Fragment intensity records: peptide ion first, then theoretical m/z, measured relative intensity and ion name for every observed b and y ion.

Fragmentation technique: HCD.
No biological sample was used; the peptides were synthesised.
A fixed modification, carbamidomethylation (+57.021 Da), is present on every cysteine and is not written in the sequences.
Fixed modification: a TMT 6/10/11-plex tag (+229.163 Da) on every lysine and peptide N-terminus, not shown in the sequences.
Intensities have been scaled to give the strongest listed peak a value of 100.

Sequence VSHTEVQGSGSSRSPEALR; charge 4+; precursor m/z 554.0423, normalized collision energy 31
(882.488, 7) <b6>
(830.916, 18) <y16(2+)>
(783.420, 9) <b5>
(780.392, 40) <y15(2+)>
(771.397, 9) <b13(2+)>
(715.871, 68) <y14(2+)>
(680.350, 2) <b18(3+)>
(672.367, 7) <y6>
(666.337, 100) <y13(2+)>
(602.307, 82) <y12(2+)>
(585.336, 5) <y5>
(573.797, 16) <y11(2+)>
(553.330, 25) <b3>
(543.611, 4) <b14(3+)>
(534.288, 4) <b8(2+)>
(530.281, 5) <y10(2+)>
(505.777, 9) <b7(2+)>
(458.254, 4) <y8(2+)>
(441.748, 23) <b6(2+)>
(416.271, 7) <b2>
(392.214, 46) <b5(2+)>
(359.240, 4) <y3>
(327.692, 16) <b4(2+)>
(293.171, 4) <y5(2+)>
(277.168, 14) <b3(2+)>
(175.119, 11) <y1>

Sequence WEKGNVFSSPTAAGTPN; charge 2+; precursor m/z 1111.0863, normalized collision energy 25
(1493.815, 3) <b9>
(1406.783, 2) <b8>
(1319.751, 2) <b7>
(1172.683, 3) <b6>
(996.533, 100) <b15(2+)>
(946.009, 17) <b14(2+)>
(917.499, 34) <b13(2+)>
(881.980, 18) <b12(2+)>
(846.461, 6) <b11(2+)>
(815.389, 2) <y9>
(747.411, 6) <b9(2+)>
(728.357, 8) <y8>
(703.895, 2) <b8(2+)>
(545.292, 2) <b2>
(530.257, 2) <y6>
(459.220, 2) <y5>
(331.161, 4) <y3>
(230.114, 27) <y2>

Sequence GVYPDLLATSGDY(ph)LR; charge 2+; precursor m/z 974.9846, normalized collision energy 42
(1563.709, 1) <y13>
(1418.736, 1) <b12>
(1400.646, 7) <y12>
(1188.566, 15) <y10>
(1075.482, 3) <y9>
(1058.608, 4) <b8>
(987.571, 9) <b7>
(962.398, 8) <y8>
(891.361, 8) <y7>
(874.487, 20) <b6>
(790.313, 10) <y6>
(761.403, 61) <b5>
(703.281, 10) <y5>
(646.376, 2) <b4>
(646.260, 3) <y4>
(549.323, 52) <b3>
(531.233, 42) <y3>
(386.260, 100) <b2>
(288.203, 10) <y2>
(287.192, 95) <b1>
(175.119, 48) <y1>

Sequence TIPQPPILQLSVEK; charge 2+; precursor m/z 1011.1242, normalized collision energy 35
(1691.031, 2) <y13>
(1645.973, 1) <b13>
(1577.946, 36) <y12>
(1480.894, 2) <y11>
(1352.835, 52) <y10>
(1330.830, 2) <b10>
(1255.782, 9) <y9>
(1217.745, 2) <b9>
(1158.729, 1) <y8>
(1089.687, 4) <b8>
(1045.646, 9) <y7>
(976.603, 5) <b7>
(932.561, 9) <y6>
(846.019, 2) <y13(2+)>
(804.503, 8) <y5>
(789.477, 8) <y12(2+)>
(766.466, 2) <b5>
(691.419, 15) <y4>
(676.921, 63) <y10(2+)>
(669.413, 45) <b4>
(628.395, 1) <y9(2+)>
(604.387, 6) <y3>
(541.355, 2) <b3>
(505.318, 14) <y2>
(444.302, 100) <b2>
(376.276, 22) <y1>
(331.218, 47) <b1>